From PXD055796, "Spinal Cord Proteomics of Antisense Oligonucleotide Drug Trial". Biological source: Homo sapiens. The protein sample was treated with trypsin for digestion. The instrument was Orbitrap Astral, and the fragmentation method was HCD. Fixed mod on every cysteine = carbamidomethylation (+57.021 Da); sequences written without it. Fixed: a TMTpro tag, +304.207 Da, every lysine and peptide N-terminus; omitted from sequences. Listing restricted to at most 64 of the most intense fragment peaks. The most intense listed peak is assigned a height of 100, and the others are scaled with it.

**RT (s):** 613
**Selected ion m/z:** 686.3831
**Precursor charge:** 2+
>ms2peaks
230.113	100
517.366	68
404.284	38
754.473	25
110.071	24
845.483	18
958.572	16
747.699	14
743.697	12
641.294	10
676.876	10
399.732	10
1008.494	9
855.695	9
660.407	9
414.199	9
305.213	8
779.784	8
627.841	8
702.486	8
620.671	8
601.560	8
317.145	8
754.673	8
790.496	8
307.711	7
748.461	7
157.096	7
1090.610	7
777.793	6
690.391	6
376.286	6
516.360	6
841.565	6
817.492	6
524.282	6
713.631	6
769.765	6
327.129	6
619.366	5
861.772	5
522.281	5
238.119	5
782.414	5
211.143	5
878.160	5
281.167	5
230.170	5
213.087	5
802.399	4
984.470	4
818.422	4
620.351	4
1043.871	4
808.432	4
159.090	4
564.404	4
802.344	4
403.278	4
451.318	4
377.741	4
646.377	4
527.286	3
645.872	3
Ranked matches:
1. VIPACLPSPN (99%)
Modifications: only the fixed ones | Elemental formula: C55[13C]7H103N13[15N]2O17S | Intensity explained: 45% | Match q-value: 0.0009 | Source protein: Plasminogen (PLG, P00747) | Position in protein: 681-690 | Organism: Homo sapiens | Neutral mass: 1370.752 Da | Order taken from the database: P3-C5, P9-N10
Peak identities:
- 211.143: int. IP
- 213.087: y2-NH3
- 230.113: y2
- 305.213: intact tag
- 317.145: y3
- 376.286: a1
- 404.284: b1
- 414.199: y4
- 517.366: b2
- 527.286: y5
- 817.492: a5
- 845.483: b5
- 958.572: b6